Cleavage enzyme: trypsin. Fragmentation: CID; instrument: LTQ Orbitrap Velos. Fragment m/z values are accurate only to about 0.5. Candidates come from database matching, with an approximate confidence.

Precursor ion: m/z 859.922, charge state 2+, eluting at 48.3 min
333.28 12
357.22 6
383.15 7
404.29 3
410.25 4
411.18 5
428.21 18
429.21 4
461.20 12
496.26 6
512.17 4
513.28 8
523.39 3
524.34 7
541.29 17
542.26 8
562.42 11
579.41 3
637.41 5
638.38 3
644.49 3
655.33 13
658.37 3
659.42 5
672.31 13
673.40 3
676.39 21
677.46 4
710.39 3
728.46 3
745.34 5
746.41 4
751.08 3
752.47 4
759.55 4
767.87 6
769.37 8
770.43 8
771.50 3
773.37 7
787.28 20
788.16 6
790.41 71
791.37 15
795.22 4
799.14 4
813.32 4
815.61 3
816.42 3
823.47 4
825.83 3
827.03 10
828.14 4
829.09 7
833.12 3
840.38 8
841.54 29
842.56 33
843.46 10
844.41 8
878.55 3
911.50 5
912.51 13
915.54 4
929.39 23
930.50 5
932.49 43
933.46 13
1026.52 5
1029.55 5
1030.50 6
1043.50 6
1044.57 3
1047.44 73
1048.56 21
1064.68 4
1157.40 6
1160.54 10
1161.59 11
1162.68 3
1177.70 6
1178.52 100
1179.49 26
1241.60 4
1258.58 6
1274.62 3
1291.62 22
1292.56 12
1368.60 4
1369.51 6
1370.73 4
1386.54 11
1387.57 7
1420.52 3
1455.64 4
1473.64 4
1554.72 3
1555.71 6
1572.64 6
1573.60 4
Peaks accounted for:
* 404.29 = y(4)
* 461.20 = y(5) +G
* 562.42 = y(6) +T
* 676.39 = y(7) +N
* 790.41 = y(8) +N
* 932.49 = y(10) +AA
* 1047.44 = y(11) +D
* 1178.52 = y(12) +M
* 1291.62 = y(13) +I
* 767.87 = y(15)++ +NE
* 428.21 = b(4)
* 541.29 = b(5) +I
* 672.31 = b(6) +M
* 787.28 = b(7) +D
* 929.39 = b(9) +AA
* 1043.50 = b(10) +N
* 1258.58 = b(12) +NT
* 1473.64 = b(15) +GSA
* 1572.64 = b(16) +V
* 658.37 = y(7)-H2O
* 659.42 = y(7)-NH3
* 773.37 = y(8)-NH3
* 1029.55 = y(11)-H2O
* 1030.50 = y(11)-NH3
* 1160.54 = y(12)-H2O
* 1161.59 = y(12)-NH3
* 1274.62 = y(13)-NH3
* 410.25 = b(4)-H2O
* 411.18 = b(4)-NH3
* 523.39 = b(5)-H2O
* 655.33 = b(6)-NH3
* 769.37 = b(7)-H2O
* 840.38 = b(8)-H2O
* 911.50 = b(9)-H2O
* 1026.52 = b(10)-NH3
* 1241.60 = b(12)-NH3
* 1455.64 = b(15)-H2O
* 1554.72 = b(16)-H2O
* 1555.71 = b(16)-NH3
* 513.28 = a(5)
* 429.21 = b(4) isotope
* 542.26 = b(5) isotope
* 673.40 = b(6) isotope
* 677.46 = y(7) isotope
* 788.16 = b(7) isotope
* 791.37 = y(8) isotope
* 930.50 = b(9) isotope
* 933.46 = y(10) isotope
* 1044.57 = b(10) isotope
* 1048.56 = y(11) isotope
* 1162.68 = y(12)-NH3 isotope
* 1179.49 = y(12) isotope
* 1292.56 = y(13) isotope
* 1573.60 = b(16) isotope
Candidate peptides: {"LANEIMDAANNTGSAVK": "secure, 98%"}
Molecular formula: C70H119N21O27S | Monoisotopic mass: 1717.8305 Da | Bonds covered: 12 of 16 | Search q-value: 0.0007 | Observed mass: 1717.829 Da | Order not shown by the fragments: L1-A2, N3-E4, S14-A15